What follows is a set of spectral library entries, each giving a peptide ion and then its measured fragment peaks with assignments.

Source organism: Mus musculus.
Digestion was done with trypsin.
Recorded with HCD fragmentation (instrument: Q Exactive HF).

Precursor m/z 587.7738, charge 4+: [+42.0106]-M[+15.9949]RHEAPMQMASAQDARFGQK
101.071 22% <immonium Q>,
102.055 14% <immonium E>,
104.053 10% <immonium M>,
110.072 15% <immonium H>,
129.103 41% <y_1-18>,
130.087 20% <y_1-17>,
136.076 16%,
147.113 39% <y_1>,
185.165 12%,
200.103 11% <int. AQ>,
201.106 13%,
215.139 58%,
229.121 15%,
243.134 100%,
249.160 9%,
261.156 34%,
292.635 12%,
306.632 27% <b_4^2>,
310.150 18%,
342.152 56% <b_5^2>,
342.204 28%,
353.703 22% <y_6^2>,
357.160 15% <int. PMQ>,
358.678 9%,
360.224 14%,
390.677 30% <b_6^2>,
456.198 12% <b_7^2>,
464.712 9%,
483.217 12% <b_3>,
520.227 32% <b_8^2>,
554.284 22% <y_10^2>,
555.564 10%,
555.811 11%,
555.932 12% <y_15^3>,
556.265 16% <y_15^3 isotope>,
583.328 10%,
589.800 33% <y_11^2>,
591.266 13%,
612.255 18% <b_4>,
619.298 27% <b_5-64>,
655.318 42% <y_12^2>,
683.294 56% <b_5>,
697.842 10%,
702.296 10%,
706.404 14% <y_6>,
710.344 10% <y_13-18^2>,
710.839 25% <y_13-17^2>,
719.350 22% <y_13^2>,
720.305 46%,
768.530 17%,
784.869 12% <y_14^2>,
785.369 13% <y_14^2 isotope>,
821.430 15% <y_7>,
833.391 75% <y_15^2>,
897.328 18%,
899.433 11%,
911.389 10% <b_7>,
932.459 93% <y_8-17>,
949.486 12% <y_8>,
974.513 17%,
975.517 18%,
1061.504 17%,
1107.555 13% <y_10>,
1178.588 12% <y_11>
Probability correct: 99%